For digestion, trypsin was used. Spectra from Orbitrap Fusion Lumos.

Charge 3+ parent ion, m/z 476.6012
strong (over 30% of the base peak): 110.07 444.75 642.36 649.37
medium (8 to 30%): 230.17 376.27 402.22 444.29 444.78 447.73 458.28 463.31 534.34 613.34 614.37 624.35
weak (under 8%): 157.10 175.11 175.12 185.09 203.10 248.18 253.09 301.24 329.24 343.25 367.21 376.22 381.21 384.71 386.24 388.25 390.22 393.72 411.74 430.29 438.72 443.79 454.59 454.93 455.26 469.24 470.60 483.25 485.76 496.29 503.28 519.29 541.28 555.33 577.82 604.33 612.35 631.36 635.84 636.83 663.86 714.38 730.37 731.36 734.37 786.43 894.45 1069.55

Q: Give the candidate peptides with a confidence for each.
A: (+229.16)-VEPSHDASK(+229.16), probability 0.99

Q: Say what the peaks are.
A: 110.07 = H immonium, 157.10 = internal-PS-CO, 185.09 = internal-PS, 230.17 = whole tag, 253.09 = internal-HD, 301.24 = a1+, 329.24 = b1+, 376.27 = y1+, 381.21 = b5-H2O++, 384.71 = y5-H2O++, 390.22 = b5++, 393.72 = y5++, 430.29 = a2+, 438.72 = b6-H2O++, 447.73 = b6++, 458.28 = b2+, 463.31 = y2+, 470.60 = p-H2O+++, 483.25 = b7++, 485.76 = y7++, 534.34 = y3+, 541.28 = y8-H2O++, 555.33 = b3+, 614.37 = a4+, 624.35 = b4-H2O+, 631.36 = y4-H2O+, 642.36 = b4+, 649.37 = y4+, 786.43 = y5+, 894.45 = b6+

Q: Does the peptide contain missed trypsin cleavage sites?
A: Count: 0.

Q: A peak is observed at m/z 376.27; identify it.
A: The peak at m/z 376.27 belongs to y1+, i.e. the last residue (K), charge 1+.

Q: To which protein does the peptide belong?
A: Calponin-homology (CH) domain-containing protein (FLNA, A0ABI7VSR4), residues 866 to 874.